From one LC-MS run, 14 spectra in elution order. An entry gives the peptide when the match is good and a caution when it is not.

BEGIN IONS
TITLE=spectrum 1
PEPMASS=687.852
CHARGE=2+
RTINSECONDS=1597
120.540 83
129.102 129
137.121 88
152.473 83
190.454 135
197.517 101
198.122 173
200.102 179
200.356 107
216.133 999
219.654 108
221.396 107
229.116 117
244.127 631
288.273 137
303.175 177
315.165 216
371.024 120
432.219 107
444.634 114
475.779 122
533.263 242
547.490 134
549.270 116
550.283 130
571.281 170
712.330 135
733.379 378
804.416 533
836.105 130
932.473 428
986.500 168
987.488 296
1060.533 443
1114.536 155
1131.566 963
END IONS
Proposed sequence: (+57.02)-SVAQQASLTEQR
Estimated probability: 55%
Observed mass: 1373.689 Da
Ions assigned: 303.175 is y2 | 432.219 is y3 | 533.263 is y4 | 733.379 is y6 | 804.416 is y7 | 932.473 is y8 | 1060.533 is y9 | 1131.566 is y10 | 244.127 is b2 | 315.165 is b3 | 571.281 is b5 | 1114.536 is y10-17 | 216.133 is a2 | 200.102 is internal AQ

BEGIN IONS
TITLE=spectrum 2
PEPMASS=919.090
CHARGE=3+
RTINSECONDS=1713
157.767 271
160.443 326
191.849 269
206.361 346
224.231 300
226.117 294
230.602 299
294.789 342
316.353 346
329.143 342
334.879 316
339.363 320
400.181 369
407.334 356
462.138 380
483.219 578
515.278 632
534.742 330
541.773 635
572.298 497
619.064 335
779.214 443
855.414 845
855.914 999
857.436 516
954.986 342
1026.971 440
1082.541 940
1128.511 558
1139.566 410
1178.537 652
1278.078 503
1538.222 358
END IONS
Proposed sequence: AEGAATEEEGTPK(+57.02)ESEPQAAAEPAEAK
Estimated probability: 15%
Alternatives: AEGAATEEEGTPKE(+57.02)SEPQAAAEPAEAK, 10%; AEGAATEEEGTPKESE(+57.02)PQAAAEPAEAK, 10%
Too few site-determining ions to place the modification firmly.
Observed mass: 2754.248 Da
Ions assigned, taking the likeliest candidate: 515.278 is y5 | 857.436 is y9 | 1082.541 is y11 | 541.773 is y11^2 | 855.414 is y16^2 | 1178.537 is y22^2 | 1278.078 is y25^2 | 329.143 is b4 | 400.181 is b5 | 483.219 is b6-18 | 226.117 is internal PQ | 855.914 is y16^2+i

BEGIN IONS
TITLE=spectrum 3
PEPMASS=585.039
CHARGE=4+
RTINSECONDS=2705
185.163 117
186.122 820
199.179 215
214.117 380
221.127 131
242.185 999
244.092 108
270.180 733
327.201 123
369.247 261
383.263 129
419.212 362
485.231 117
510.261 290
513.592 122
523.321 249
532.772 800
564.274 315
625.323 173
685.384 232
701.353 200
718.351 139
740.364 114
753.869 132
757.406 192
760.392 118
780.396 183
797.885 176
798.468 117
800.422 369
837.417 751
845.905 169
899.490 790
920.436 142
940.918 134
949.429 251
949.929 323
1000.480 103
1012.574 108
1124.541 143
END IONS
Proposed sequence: NVIIWGNHSSTQYPDVNH(+57.02)AK
Estimated probability: 30%
Alternatives: NVIIWGNHSSTQYPD(+57.02)VNHAK, 5%
Too few site-determining ions to place the modification firmly.
Observed mass: 2336.127 Da
Ions assigned, taking the likeliest candidate: 740.364 is y6 | 837.417 is y7 | 419.212 is y7^2 | 1000.480 is y8 | 949.429 is y16^2 | 214.117 is b2 | 327.201 is b3 | 940.918 is y16-17^2 | 780.396 is b7-17 | 186.122 is a2 | 949.929 is y16^2+i

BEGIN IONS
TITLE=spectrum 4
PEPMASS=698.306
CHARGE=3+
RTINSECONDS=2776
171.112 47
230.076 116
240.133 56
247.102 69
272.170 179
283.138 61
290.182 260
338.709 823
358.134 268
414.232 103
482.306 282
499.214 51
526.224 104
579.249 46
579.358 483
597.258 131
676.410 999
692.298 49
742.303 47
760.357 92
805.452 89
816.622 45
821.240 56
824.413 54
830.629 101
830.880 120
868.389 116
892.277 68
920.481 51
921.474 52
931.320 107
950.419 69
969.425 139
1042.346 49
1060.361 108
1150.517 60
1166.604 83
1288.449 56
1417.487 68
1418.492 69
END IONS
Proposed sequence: (+57.02)-GDQPAASGDSDDDEPPPLPR
Estimated probability: 70%
Observed mass: 2091.896 Da
Ions assigned: 272.170 is y2 | 482.306 is y4 | 579.358 is y5 | 290.182 is y5^2 | 676.410 is y6 | 338.709 is y6^2 | 805.452 is y7 | 920.481 is y8 | 868.389 is y17^2 | 230.076 is b2 | 358.134 is b3 | 526.224 is b5 | 597.258 is b6 | 1288.449 is b13 | 1417.487 is b14 | 579.249 is b6-18 | 692.298 is p-18^3 | 240.133 is internal PAA | 499.214 is internal PAASGD | 1418.492 is b14+i

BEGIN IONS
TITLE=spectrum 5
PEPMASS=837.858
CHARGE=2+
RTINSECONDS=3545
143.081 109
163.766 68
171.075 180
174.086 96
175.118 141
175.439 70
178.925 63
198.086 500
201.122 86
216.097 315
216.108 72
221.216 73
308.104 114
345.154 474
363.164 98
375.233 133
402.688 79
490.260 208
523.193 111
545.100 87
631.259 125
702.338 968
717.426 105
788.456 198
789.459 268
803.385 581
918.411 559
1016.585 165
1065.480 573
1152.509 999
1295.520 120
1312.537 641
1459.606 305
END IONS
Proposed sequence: (+57.02)-GTFC(+57.02)SFDTPDDSIR
Estimated probability: 75%
Observed mass: 1673.701 Da
Ions assigned: 175.118 is y1 | 375.233 is y3 | 490.260 is y4 | 702.338 is y6 | 803.385 is y7 | 918.411 is y8 | 1065.480 is y9 | 1152.509 is y10 | 1312.537 is y11 | 1459.606 is y12 | 216.097 is b2 | 363.164 is b3 | 523.193 is b4 | 1295.520 is y11-17 | 198.086 is b2-18 | 345.154 is b3-18 | 201.122 is internal SI | 308.104 is internal FC(+57.02)

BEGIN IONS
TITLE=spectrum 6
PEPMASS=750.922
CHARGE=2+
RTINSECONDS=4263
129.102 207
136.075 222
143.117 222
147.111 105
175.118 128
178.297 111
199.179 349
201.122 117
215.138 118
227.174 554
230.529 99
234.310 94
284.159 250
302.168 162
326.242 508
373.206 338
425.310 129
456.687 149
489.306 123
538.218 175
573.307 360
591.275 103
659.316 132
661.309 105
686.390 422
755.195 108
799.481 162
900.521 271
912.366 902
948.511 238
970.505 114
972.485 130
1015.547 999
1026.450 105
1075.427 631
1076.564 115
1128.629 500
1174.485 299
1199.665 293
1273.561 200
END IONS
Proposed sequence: TSIAIDTIINQK(+27.99)R
Estimated probability: 90%
PTMs: formylation on K12 | Bond coverage: 8 of 12 | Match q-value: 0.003 | Protein match: ATP synthase F(1) complex subunit alpha, mitochondrial (ATP5F1A, P25705) | Taxon: Homo sapiens | Observed mass: 1499.829 Da
Ions assigned: 175.118 is y1 | 573.307 is y4 | 686.390 is y5 | 799.481 is y6 | 900.521 is y7 | 1015.547 is y8 | 1128.629 is y9 | 1199.665 is y10 | 302.168 is b3 | 373.206 is b4 | 284.159 is b3-18

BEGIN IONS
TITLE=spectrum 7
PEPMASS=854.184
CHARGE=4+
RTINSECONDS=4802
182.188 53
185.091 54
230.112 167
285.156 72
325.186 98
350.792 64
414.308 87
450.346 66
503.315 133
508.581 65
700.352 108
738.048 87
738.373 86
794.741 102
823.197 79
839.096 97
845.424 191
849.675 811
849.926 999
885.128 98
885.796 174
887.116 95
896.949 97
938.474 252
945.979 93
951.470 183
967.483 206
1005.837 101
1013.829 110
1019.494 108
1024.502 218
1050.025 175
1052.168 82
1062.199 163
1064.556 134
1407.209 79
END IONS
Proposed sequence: QTIGNSC(+57.02)GTIGLIH(+57.02)AVANNQDKLGFEDGSVLK
Estimated probability: 15%
Alternatives: QTIGNSC(+57.02)GTIGLIHAVANNQDK(+57.02)LGFEDGSVLK, 10%; QTIGNSC(+57.02)GTIGLIHAVANNQD(+57.02)KLGFEDGSVLK, 10%
Too few site-determining ions to place the modification firmly.
Observed mass: 3412.707 Da
Ions assigned, taking the likeliest candidate: 503.315 is y5 | 951.470 is y9 | 1064.556 is y10 | 1050.025 is y19^2 | 700.352 is y19^3 | 738.048 is y20^3 | 794.741 is y22^3 | 885.128 is y25^3 | 1407.209 is y26^2 | 938.474 is y26^3 | 967.483 is y27^3 | 1024.502 is y29^3 | 1062.199 is y30^3 | 230.112 is b2 | 1052.168 is b30^3 | 325.186 is b3-18 | 849.675 is p-18^4 | 849.926 is p-17^4 | 285.156 is internal IGN

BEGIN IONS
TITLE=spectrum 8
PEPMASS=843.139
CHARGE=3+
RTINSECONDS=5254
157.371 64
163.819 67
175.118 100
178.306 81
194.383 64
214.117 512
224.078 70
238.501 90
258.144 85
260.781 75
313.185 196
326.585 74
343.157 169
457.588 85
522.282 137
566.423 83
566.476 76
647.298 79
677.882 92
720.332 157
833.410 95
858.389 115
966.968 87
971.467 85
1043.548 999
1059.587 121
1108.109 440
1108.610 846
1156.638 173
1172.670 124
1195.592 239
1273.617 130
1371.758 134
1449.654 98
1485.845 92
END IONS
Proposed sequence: VNVPVIGGHAGK(+27.99)TIIPLISQC(+57.02)TPK
Estimated probability: 30%
Observed mass: 2526.395 Da
Ions assigned: 720.332 is y6 | 833.410 is y7 | 1043.548 is y9 | 522.282 is y9^2 | 1156.638 is y10 | 1059.587 is y20^2 | 1108.109 is y21^2 | 214.117 is b2 | 313.185 is b3 | 1371.758 is b14 | 677.882 is b14-17^2 | 258.144 is internal K(+27.99)T | 1108.610 is y21^2+i

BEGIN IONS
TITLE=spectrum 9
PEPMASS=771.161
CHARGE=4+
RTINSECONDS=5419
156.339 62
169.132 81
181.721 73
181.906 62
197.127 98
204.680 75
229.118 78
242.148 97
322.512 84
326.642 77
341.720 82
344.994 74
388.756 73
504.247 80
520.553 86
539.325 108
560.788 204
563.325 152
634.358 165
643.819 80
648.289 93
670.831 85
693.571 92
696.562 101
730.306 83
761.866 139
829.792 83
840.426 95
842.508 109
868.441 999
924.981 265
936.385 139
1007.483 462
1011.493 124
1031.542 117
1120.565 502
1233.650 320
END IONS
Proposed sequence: HIAQLAGNSDLILPVPAFNVINGGSH(+57.02)AGNK
Estimated probability: 35%
Observed mass: 3080.615 Da
Ions assigned: 1011.493 is y10 | 868.441 is y17^2 | 924.981 is y18^2 | 840.426 is y25^3 | 563.325 is b5 | 634.358 is b6 | 1007.483 is b10 | 504.247 is b10^2 | 1120.565 is b11 | 560.788 is b11^2 | 1233.650 is b12 | 761.866 is y15-17^2 | 169.132 is internal PV-28 | 197.127 is internal PV | 229.118 is internal DL | 242.148 is internal QL

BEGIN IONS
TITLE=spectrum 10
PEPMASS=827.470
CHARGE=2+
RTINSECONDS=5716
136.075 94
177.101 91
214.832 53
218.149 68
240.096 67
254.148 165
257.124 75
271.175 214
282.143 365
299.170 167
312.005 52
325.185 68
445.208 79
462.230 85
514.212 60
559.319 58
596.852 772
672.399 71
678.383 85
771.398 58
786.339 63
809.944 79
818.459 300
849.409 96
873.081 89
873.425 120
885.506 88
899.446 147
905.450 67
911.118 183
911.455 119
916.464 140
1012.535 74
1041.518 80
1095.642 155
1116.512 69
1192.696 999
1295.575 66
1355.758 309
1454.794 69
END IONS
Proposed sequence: unidentified
Observed mass: 1652.925 Da

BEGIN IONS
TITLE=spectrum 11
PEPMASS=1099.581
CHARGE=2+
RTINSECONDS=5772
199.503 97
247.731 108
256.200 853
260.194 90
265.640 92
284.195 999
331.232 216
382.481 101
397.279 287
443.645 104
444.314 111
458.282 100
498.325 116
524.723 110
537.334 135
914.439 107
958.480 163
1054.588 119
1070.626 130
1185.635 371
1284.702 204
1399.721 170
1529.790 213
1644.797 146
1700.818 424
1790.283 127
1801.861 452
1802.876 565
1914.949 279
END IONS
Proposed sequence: (+57.02)-IIITGDEDVDQDQALALAIK
Estimated probability: 70%
Observed mass: 2197.147 Da
Ions assigned: 260.194 is y2 | 331.232 is y3 | 444.314 is y4 | 1070.626 is y10 | 1185.635 is y11 | 1284.702 is y12 | 1399.721 is y13 | 1700.818 is y16 | 1801.861 is y17 | 1914.949 is y18 | 284.195 is b2 | 397.279 is b3 | 498.325 is b4 | 914.439 is b8 | 537.334 is b5-18 | 256.200 is a2 | 1802.876 is y17+i

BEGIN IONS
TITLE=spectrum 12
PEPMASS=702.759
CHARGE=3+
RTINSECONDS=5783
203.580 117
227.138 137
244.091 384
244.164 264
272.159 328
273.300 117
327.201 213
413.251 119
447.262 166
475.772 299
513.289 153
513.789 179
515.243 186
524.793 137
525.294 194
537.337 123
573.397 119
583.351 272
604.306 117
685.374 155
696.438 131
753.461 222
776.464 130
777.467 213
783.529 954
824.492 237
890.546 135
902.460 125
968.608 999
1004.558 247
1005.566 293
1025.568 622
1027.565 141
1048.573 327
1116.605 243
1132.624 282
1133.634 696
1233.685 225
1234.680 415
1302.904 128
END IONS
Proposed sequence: NAKVAVLGASGGIGQPLSLLLK
Estimated probability: 90%
PTMs: none | Bond coverage: 9 of 21 | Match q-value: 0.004 | Protein match: Malate dehydrogenase, mitochondrial (MDH2, P40926) | Taxon: Homo sapiens | Observed mass: 2105.255 Da
Ions assigned: 573.397 is y5 | 783.529 is y7 | 968.608 is y9 | 413.251 is b4 | 583.351 is b6 | 696.438 is b7 | 753.461 is b8 | 824.492 is b9 | 1025.568 is b12 | 513.289 is b12^2 | 447.262 is b10-18^2 | 475.772 is b11-18^2 | 513.789 is b12^2+i

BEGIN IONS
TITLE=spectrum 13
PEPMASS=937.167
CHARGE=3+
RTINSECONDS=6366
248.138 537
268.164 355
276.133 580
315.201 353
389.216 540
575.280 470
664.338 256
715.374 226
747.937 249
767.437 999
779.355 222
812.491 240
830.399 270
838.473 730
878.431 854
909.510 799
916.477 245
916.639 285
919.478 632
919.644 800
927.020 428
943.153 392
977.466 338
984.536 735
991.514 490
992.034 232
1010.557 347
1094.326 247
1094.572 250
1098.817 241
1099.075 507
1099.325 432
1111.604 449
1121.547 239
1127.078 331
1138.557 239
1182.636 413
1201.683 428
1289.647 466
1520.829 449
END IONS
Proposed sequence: (+57.02)-AFLADPSAFVAAAPVAAATTAAPAAAAAPAK
Estimated probability: 40%
Observed mass: 2808.479 Da
Ions assigned: 315.201 is y3 | 767.437 is y9 | 838.473 is y10 | 909.510 is y11 | 1010.557 is y12 | 1111.604 is y13 | 1182.636 is y14 | 1520.829 is y18 | 276.133 is b2 | 389.216 is b3 | 575.280 is b5 | 830.399 is b8 | 977.466 is b9 | 1289.647 is b13 | 1094.572 is y13-17 | 248.138 is a2 | 268.164 is internal APV

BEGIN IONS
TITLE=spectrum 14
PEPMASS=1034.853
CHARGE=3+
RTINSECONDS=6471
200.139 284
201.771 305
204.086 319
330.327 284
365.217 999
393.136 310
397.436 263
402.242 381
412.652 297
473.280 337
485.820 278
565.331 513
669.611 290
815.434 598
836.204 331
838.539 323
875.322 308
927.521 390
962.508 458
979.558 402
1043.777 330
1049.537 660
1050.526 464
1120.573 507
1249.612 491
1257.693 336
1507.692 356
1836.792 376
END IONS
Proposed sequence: TVPPAVPGVTFLSGGQSEEEASFN(+0.98)LNAINR
Estimated probability: 55%
Alternatives: TVPPAVPGVTFLSGGQSEEEASFNLN(+0.98)AINR, 30%
Too few site-determining ions to place the modification firmly.
Protein match: Fructose-bisphosphate aldolase C (ALDOC, P09972) | Taxon: Homo sapiens | Observed mass: 3101.537 Da
Ions assigned, taking the likeliest candidate: 402.242 is y3 | 473.280 is y4 | 815.434 is y7 | 962.508 is y8 | 1049.537 is y9 | 1120.573 is y10 | 1249.612 is y11 | 1507.692 is y13 | 565.331 is b6 | 365.217 is internal VPPA

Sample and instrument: The sample is from Homo sapiens. Laser microdissected neuromelanin granules or surrounding substantia nigra tissue; formic acid, sonication, DTT/iodoacetamide, trypsin digestion; nano LC C18 105 min gradient on Orbitrap Fusion Lumos, DDA with HCD or PRM; label-free quantification. The enzyme used for digestion was trypsin. Peptides were fragmented with HCD and the spectra were recorded on Orbitrap Fusion Lumos.